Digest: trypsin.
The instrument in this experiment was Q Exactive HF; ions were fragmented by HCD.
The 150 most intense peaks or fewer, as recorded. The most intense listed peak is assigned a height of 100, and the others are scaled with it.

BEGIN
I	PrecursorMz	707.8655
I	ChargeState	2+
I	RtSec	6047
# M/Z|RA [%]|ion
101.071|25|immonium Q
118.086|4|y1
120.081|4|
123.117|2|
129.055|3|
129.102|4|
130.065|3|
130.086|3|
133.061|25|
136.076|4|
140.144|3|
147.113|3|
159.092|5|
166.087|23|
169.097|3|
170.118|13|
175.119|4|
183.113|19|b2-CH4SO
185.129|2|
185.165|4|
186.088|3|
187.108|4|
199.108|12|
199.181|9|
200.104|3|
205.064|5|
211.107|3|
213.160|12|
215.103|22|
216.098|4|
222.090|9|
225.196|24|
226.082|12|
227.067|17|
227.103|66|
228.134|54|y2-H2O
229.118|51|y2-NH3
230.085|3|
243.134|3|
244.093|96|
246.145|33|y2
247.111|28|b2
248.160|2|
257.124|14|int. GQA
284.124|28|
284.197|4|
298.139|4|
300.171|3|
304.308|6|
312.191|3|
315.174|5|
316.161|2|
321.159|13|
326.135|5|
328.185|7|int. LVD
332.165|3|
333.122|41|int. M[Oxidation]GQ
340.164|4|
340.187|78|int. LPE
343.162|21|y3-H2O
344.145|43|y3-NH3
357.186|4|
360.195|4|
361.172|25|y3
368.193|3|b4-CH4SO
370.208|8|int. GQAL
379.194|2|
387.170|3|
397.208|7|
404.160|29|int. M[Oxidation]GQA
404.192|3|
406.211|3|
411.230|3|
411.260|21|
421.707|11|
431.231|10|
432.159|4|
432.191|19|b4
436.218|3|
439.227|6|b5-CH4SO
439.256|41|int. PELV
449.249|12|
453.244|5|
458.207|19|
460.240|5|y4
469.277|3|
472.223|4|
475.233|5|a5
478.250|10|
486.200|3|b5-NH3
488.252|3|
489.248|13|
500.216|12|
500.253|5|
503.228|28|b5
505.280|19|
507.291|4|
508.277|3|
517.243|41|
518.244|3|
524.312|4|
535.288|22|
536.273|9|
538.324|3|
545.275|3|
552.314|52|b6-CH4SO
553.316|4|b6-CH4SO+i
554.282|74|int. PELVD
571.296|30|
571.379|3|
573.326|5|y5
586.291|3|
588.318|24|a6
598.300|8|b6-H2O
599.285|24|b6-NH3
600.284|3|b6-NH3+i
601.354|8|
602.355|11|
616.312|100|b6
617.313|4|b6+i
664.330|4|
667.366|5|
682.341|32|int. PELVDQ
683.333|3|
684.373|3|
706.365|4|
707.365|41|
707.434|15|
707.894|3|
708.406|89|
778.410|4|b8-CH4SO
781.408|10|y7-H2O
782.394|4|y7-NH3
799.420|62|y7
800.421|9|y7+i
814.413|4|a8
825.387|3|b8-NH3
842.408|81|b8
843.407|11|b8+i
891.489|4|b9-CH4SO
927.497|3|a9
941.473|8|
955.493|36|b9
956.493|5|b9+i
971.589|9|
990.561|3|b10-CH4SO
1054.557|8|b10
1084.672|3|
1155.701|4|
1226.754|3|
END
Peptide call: VM[Oxidation]GQALPELVDQV [high]
Elemental formula: C61H103N15O21S | Calculated monoisotopic mass: 1413.7174 Da | Bond coverage: 9 of 12 | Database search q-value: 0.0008 | Neutral mass: 1413.716 Da | Cleavage: one end was not made by the enzyme